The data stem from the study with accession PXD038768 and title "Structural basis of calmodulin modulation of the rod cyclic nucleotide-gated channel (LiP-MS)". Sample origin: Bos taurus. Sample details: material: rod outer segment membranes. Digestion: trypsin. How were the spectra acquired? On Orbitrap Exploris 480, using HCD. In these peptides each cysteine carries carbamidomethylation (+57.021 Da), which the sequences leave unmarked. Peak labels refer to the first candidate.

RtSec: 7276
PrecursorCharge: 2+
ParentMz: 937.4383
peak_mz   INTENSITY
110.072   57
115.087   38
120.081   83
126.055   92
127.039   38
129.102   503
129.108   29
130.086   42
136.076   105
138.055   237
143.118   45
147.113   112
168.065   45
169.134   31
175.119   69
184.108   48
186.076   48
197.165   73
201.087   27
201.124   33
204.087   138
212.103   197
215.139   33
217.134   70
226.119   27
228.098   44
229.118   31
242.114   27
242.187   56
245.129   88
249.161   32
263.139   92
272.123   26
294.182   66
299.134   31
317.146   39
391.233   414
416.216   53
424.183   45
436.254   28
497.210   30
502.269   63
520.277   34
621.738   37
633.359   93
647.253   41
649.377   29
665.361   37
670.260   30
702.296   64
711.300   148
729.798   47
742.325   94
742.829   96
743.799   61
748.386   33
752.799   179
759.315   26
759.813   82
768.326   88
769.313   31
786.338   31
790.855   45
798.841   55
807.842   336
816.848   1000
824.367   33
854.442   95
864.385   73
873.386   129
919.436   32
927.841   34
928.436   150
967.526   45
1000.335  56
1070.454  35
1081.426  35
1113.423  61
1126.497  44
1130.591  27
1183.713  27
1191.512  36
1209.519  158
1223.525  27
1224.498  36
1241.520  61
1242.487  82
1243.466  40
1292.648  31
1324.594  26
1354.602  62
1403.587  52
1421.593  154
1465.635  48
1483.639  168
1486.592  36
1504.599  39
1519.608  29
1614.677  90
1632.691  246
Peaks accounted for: 816.848 y13^2+; 129.102 y1-H2O; 391.233 y3; 807.842 y13-H2O^2+; 1632.691 y13; 212.103 internal PN; 1483.639 b12; 1209.519 y9; 1421.593 y11; 928.436 p-H2O^2+; 711.300 y11^2+; 873.386 y14^2+; 147.113 y1; 742.829 b12^2+ 13C; 742.325 b12^2+; 633.359 y5; 1614.677 y13-H2O; 768.326 y12^2+; 245.129 internal PF; 120.081 imm. F; 759.813 y12-NH3^2+; 864.385 b14^2+; 217.134 internal PF-CO; 294.182 y2; 702.296 y11-H2O^2+; 502.269 y4-H2O; 1354.602 b11; 1241.520 b10; 242.187 b2; 1403.587 y11-H2O; 1465.635 b12-H2O; 184.108 internal PN-CO; 424.183 internal PNPD; 790.855 b13^2+; 1126.497 b9; 130.086 y1-NH3; 665.361 b6; 1191.512 y9-H2O; 1224.498 b10-NH3; 520.277 y4; 748.386 y6; 201.124 internal DL-CO; 229.118 internal DL; 436.254 b4-NH3; 759.315 y12-H2O^2+
Possible identities:
1) KIPNPDFFEDLEPFK, carrying a calcium ion in place of two protons (+37.947 Da) at an undetermined site: 90%
Protein: Calnexin (CANX, A7Z066)
Taxon: Bos taurus
Precursor neutral mass: 1872.862 Da